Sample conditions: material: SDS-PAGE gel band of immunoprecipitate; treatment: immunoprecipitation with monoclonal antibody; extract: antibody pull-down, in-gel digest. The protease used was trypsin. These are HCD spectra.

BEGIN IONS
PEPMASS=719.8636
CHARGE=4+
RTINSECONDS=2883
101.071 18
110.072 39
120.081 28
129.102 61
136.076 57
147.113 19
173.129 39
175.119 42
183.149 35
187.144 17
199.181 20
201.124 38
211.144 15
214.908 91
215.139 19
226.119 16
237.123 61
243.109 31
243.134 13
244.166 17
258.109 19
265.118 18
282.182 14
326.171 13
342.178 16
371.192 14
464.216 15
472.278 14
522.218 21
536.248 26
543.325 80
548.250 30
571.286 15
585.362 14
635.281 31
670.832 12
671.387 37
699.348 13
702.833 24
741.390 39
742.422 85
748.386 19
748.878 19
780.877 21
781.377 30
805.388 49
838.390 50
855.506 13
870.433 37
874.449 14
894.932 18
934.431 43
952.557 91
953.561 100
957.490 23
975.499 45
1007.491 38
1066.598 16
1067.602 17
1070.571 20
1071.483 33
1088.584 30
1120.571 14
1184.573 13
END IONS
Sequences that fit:
1. LSDSTLKETLLN(deam)GVGYLHEGLSPM(ox)ER | low
Precursor neutral mass: 2875.425 Da
Assigned peaks: 110.072 = imm H, 136.076 = imm Y, 173.129 = a2, 175.119 = y1, 201.124 = b2, 472.278 = int(TLKE), 536.248 = y9^2+, 548.250 = y4, 571.286 = y5-64, 635.281 = y5, 670.832 = y12-64^2+, 702.833 = y12^2+, 741.390 = y7-64, 748.878 = y14-64^2+, 780.877 = y14^2+, 781.377 = y14^2+ 13C, 805.388 = y7, 838.390 = y15^2+, 870.433 = y8-64, 874.449 = b8, 894.932 = y16^2+, 934.431 = y8, 957.490 = b9-18, 975.499 = b9, 1007.491 = y9-64, 1070.571 = b10-18, 1071.483 = y9, 1088.584 = b10, 1120.571 = y10-64, 1184.573 = y10